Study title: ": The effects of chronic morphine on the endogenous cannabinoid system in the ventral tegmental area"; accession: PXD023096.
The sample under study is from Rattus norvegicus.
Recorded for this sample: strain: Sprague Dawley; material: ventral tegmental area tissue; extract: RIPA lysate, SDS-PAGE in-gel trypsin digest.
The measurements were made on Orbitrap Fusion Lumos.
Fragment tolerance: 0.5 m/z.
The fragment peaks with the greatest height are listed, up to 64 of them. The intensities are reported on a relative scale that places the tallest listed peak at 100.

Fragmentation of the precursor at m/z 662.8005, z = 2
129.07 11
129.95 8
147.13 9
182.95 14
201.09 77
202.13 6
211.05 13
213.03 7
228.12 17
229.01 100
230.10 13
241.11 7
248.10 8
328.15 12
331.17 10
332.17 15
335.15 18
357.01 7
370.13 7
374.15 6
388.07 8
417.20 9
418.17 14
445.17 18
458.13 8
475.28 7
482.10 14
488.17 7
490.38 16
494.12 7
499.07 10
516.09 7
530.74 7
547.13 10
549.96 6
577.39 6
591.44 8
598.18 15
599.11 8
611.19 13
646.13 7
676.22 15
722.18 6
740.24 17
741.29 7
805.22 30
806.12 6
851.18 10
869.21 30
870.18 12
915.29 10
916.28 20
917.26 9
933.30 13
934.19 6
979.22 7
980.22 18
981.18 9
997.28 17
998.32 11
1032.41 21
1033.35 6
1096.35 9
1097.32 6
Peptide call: VEVQEEEM[+15.9949]STK, 0.99
Formula: C53H89N13O24S; Precursor error: +0.0 ppm; Explained intensity: 47%; Bond coverage: 9 of 10; Precursor neutral mass: 1323.586 Da; Order taken from the database: V1-E2
Matched peaks:
129.07  y1-H2O
147.13  y1
201.09  a2
211.05  b2-H2O
229.01  b2
248.10  y2
328.15  b3
335.15  y3
482.10  y4
499.07  y8++
611.19  y5
722.18  y6-H2O
740.24  y6
741.29  y6 13C
869.21  y7
870.18  y7 13C
979.22  y8-H2O
997.28  y8
998.32  y8 13C
1096.35  y9
1097.32  y9 13C